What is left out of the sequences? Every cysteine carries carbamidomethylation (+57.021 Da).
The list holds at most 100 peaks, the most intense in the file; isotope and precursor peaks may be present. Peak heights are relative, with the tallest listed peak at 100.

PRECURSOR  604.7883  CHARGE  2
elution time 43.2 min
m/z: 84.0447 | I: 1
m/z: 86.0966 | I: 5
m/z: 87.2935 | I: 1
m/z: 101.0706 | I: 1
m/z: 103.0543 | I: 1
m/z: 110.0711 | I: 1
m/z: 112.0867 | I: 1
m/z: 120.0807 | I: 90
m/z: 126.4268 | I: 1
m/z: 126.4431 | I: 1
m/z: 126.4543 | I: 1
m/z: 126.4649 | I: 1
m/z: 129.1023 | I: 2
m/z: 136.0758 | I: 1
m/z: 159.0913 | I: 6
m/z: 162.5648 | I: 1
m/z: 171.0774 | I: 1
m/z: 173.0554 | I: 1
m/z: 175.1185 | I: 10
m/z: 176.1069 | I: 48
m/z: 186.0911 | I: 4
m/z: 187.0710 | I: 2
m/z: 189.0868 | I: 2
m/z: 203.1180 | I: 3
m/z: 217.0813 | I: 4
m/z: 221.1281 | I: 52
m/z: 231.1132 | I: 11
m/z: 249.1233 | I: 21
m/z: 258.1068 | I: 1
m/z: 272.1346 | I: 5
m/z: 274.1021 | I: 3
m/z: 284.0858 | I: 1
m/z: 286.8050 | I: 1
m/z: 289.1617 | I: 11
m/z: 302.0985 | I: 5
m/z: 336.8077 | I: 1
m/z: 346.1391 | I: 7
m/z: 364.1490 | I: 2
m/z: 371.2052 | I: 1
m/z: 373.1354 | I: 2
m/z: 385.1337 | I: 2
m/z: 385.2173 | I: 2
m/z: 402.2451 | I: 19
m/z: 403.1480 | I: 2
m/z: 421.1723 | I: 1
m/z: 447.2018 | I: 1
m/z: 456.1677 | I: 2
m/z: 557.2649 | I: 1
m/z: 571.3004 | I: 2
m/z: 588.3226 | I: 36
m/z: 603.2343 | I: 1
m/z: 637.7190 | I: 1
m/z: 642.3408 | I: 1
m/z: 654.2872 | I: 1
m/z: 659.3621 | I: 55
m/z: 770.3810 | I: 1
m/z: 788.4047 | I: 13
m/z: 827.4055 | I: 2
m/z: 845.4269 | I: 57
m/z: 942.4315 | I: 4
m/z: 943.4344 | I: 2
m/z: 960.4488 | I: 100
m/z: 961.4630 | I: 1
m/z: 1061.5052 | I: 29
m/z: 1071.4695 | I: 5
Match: FTDGEAWLNR
Estimated confidence: almost certain
Molecular formula: C54H77N15O17
Share of listed intensity explained: 86%
Cleavages seen: 9 of 9
Taxon: Sordaria macrospora
Order taken from the database: none
Assignments:
960.4488 → y8
120.0807 → imm F
845.4269 → y7
659.3621 → y5
221.1281 → a2
588.3226 → y4
1061.5052 → y9
249.1233 → b2
402.2451 → y3
788.4047 → y6
289.1617 → y2
231.1132 → b2-H2O
175.1185 → y1
346.1391 → b3-H2O
159.0913 → imm W
86.0966 → imm L/I
272.1346 → y2-NH3
302.0985 → internal DGE
217.0813 → internal TD
274.1021 → internal TDG
373.1354 → internal DGEA
187.0710 → internal GE
385.2173 → y3-NH3
189.0868 → internal TD-CO
364.1490 → b3
403.1480 → internal TDGE
571.3004 → y4-NH3
421.1723 → b4
258.1068 → internal GEA
173.0554 → internal DG
84.0447 → imm E-H2O
642.3408 → y5-NH3
112.0867 → imm R-NH3
371.2052 → internal AWL
284.0858 → internal DGE-H2O

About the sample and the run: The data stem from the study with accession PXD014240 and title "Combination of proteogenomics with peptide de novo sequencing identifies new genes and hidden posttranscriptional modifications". The sample was taken from Sordaria macrospora. Sample conditions: strain: R19027 (wild type); genotype: wild type; genome: PRJNA391581; material: mycelium; time: 7 days; medium: BMM liquid medium; method: trypsin digestion, pH 8. The proteins underwent trypsin digestion.